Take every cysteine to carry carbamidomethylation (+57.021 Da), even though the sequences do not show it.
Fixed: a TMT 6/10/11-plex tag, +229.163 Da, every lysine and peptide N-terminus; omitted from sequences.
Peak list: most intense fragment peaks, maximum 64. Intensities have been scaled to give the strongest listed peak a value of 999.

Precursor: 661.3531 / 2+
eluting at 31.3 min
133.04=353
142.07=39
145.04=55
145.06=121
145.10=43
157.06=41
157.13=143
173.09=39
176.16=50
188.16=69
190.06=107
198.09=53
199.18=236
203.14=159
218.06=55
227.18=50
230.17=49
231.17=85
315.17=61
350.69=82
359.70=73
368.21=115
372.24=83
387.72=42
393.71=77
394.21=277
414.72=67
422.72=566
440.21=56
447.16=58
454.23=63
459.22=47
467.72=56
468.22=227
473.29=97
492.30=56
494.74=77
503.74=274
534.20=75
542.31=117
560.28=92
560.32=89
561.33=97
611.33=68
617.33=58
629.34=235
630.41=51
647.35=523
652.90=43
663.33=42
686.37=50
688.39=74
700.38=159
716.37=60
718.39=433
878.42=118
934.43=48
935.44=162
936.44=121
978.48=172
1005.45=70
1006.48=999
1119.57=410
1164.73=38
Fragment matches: 133.04 [immonium C(cam)]; 145.10 [AT-CO internal]; 173.09 [AT internal]; 190.06 [CG-CO internal]; 199.18 [LI-CO internal]; 203.14 [y2+]; 218.06 [CG internal]; 227.18 [LI internal]; 230.17 [intact tag]; 372.24 [b2+]; 473.29 [b3+]; 542.31 [b4-H2O+]; 560.32 [b4+]; 629.34 [b5-H2O+]; 647.35 [b5+]; 700.38 [b6-H2O+]; 718.39 [b6+]; 878.42 [b7+]; 935.44 [b8+]; 978.48 [a9+]; 1006.48 [b9+]; 1119.57 [b10+]
Putative peptide: AATSSACGALIA
Assignment confidence: very strong
Modified residues: only the fixed ones
Precursor error: +0.5 ppm
Share of listed intensity explained: 54%
Bonds covered: 9 of 11
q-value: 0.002

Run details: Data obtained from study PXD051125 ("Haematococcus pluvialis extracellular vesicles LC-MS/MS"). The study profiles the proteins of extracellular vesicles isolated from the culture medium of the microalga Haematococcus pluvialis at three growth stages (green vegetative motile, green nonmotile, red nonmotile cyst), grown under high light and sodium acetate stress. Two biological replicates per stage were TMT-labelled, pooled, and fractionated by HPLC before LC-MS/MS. Experimental condition: organism: Haematococcus pluvialis; material: extracellular vesicles from culture medium; treatment: high light (350 µmol/m2/s) and sodium acetate (45 mM) stress; extract: exosome protein extraction kit, tryptic peptides; method: TMT labelling, HPLC fractionation, LC-MS/MS. Proteins were cut into peptides with trypsin.